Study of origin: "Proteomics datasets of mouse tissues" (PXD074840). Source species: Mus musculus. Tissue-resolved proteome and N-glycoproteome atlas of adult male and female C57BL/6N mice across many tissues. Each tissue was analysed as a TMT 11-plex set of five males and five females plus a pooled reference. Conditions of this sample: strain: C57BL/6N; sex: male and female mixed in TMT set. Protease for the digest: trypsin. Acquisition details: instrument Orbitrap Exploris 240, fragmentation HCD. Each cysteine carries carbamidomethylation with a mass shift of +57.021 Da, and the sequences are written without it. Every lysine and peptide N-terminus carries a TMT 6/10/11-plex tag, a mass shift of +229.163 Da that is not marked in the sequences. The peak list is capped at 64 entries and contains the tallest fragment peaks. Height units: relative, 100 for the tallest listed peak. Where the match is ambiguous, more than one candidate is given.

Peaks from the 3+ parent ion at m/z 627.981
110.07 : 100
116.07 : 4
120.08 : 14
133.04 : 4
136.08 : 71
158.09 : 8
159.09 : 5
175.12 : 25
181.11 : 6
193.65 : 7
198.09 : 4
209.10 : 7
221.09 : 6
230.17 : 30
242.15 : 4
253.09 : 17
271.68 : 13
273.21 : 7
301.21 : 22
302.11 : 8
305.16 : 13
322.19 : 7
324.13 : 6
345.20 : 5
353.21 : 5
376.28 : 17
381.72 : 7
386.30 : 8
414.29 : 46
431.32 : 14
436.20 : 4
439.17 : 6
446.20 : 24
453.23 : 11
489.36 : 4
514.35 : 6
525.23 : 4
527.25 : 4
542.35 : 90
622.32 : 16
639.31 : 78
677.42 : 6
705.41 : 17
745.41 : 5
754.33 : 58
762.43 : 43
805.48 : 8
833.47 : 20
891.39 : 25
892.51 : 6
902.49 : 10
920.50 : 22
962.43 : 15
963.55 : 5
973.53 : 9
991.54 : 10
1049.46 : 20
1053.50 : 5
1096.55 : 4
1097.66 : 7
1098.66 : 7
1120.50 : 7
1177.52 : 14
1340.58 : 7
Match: AIQYGASAHDWMFR - very strong
Modified residues: only the fixed ones; Theoretical neutral mass: 1880.9195 Da; Share of listed intensity explained: 90%; Bonds covered: 13 of 13; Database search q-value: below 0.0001; From protein: Branched-chain-amino-acid aminotransferase, mitochondrial (Bcat2, O35855); Location: 379-392; Species: Mus musculus
Fragment assignments: 110.07: imm H; 120.08: imm F; 136.08: imm Y; 158.09: y1-NH3; 159.09: imm W; 175.12: y1; 181.11: AH-CO internal; 209.10: AH internal; 221.09: YG internal; 230.17: whole tag; 242.15: IQ internal; 253.09: HD internal; 273.21: a1; 301.21: b1; 302.11: DW internal; 305.16: y2-NH3; 322.19: y2; 324.13: AHD internal; 386.30: a2; 414.29: b2; 436.20: y3-NH3; 439.17: HDW internal; 446.20: y6 2+; 453.23: y3; 514.35: a3; 525.23: y8 2+; 542.35: b3; 622.32: b10 2+; 639.31: y4; 677.42: a4; 705.41: b4; 745.41: b5-NH3; 754.33: y5; 762.43: b5; 805.48: a6; 833.47: b6; 891.39: y6; 892.51: a7; 902.49: b7-H2O; 920.50: b7; 962.43: y7; 963.55: a8; 973.53: b8-H2O; 991.54: b8; 1049.46: y8; 1120.50: y9; 1177.52: y10; 1340.58: y11